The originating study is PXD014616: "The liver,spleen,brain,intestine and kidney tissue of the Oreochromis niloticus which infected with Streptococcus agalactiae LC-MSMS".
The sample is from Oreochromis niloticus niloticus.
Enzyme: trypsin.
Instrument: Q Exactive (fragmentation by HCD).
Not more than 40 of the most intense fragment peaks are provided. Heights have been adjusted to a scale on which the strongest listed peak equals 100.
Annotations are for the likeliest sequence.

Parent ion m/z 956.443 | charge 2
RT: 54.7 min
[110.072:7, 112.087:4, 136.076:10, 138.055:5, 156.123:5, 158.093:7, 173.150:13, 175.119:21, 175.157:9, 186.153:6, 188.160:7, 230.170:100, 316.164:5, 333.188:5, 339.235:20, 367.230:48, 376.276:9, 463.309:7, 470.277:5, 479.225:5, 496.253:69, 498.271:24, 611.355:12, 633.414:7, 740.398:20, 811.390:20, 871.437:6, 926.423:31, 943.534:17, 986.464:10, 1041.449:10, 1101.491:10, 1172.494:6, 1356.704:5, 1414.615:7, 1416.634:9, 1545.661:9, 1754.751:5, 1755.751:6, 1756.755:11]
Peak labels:
| m/z | ion |
|---|---|
| 230.170 | intact tag |
| 496.253 | y4 |
| 367.230 | b1 |
| 926.423 | y8 |
| 498.271 | b2 |
| 175.119 | y1 |
| 811.390 | y7 |
| 339.235 | a1 |
| 740.398 | b4 |
| 611.355 | b3 |
| 986.464 | b6 |
| 1101.491 | b7 |
| 1041.449 | y9 |
| 136.076 | immonium Y |
| 1416.634 | b10 |
| 1545.661 | y13 |
| 158.093 | y1-17 |
| 110.072 | immonium H |
| 1414.615 | y12 |
| 871.437 | b5 |
| 1172.494 | y10 |
| 316.164 | y3-17 |
| 479.225 | y4-17 |
| 470.277 | a2 |
| 333.188 | y3 |
| 112.087 | immonium R-17 |
Call: (tmt)-HMLEMN(deam)DLSDYGTR
Assignment confidence: 99%
Modifications: a TMT 6/10/11-plex tag on the N-terminus and deamidation on N6
Formula: C77[13C]4H127N20[15N]O28S2
Calculated mass: 1910.8705 Da
Cleavages seen: 10 of 13
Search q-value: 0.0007
From protein: Cofilin 1 (non-muscle), like (cfl1l, I3JUP2)
Neutral mass: 1910.871 Da